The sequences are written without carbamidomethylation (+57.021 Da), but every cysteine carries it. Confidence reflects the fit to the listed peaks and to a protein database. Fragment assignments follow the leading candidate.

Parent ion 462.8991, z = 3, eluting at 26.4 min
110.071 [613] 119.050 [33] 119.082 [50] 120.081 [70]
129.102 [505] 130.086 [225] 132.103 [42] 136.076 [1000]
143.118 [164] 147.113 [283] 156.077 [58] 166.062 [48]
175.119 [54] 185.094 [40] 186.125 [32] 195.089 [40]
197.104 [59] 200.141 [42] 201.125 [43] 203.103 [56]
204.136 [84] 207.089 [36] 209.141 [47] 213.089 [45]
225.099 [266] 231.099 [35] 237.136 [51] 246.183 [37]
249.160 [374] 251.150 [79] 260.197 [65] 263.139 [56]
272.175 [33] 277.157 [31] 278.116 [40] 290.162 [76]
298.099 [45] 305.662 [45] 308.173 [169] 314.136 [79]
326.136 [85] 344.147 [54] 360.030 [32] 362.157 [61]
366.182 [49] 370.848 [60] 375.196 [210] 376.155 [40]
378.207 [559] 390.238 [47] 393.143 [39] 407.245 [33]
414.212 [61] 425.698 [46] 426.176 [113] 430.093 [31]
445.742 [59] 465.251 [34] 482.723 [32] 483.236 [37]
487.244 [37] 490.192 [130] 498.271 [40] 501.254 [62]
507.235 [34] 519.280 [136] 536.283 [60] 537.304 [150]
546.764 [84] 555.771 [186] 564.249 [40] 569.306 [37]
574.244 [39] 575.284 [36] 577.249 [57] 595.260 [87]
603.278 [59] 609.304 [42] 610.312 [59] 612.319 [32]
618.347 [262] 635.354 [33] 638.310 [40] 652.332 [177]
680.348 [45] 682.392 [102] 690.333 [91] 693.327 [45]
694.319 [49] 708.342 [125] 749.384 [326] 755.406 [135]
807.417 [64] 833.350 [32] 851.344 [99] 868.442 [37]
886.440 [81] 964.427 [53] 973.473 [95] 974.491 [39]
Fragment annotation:
147.113,y1
260.197,y2
537.304,y4
652.332,y5
749.384,y6
375.196,y6 2+
886.440,y7
973.473,y8
487.244,y8 2+
555.771,y9 2+
370.848,y9 3+
612.319,y10 2+
277.157,b2
414.212,b3
501.254,b4
638.310,b5
425.698,b7 2+
507.235,b8 2+
564.249,b9 2+
129.102,y1-H2O
130.086,y1-NH3
868.442,y7-H2O
546.764,y9-H2O 2+
483.236,b4-H2O
249.160,a2
610.312,a5
185.094,PD-CO internal
197.104,HS-CO internal
207.089,HS-H2O internal
213.089,PD internal
225.099,HS internal
251.150,IH internal
278.116,YN internal
344.147,HSH-H2O internal
362.157,HSH internal
393.143,DYN internal
490.192,PDYN internal
603.278,PDYNI internal
110.071,imm(H)
136.076,imm(Y)
Ranking:
1. YIHSHPDYNIK | 0.99
Calculated mass: 1385.6728 Da | Precursor mass error: +1.9 ppm | Taxon: Danio rerio | Precursor neutral mass: 1385.675 Da

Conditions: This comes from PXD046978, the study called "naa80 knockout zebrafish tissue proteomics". Sample from Danio rerio. Conditions of this sample: material: gut; genotype: wild type. Peptides were generated by digestion with trypsin. Spectra were recorded on Orbitrap Exploris 480 using HCD fragmentation.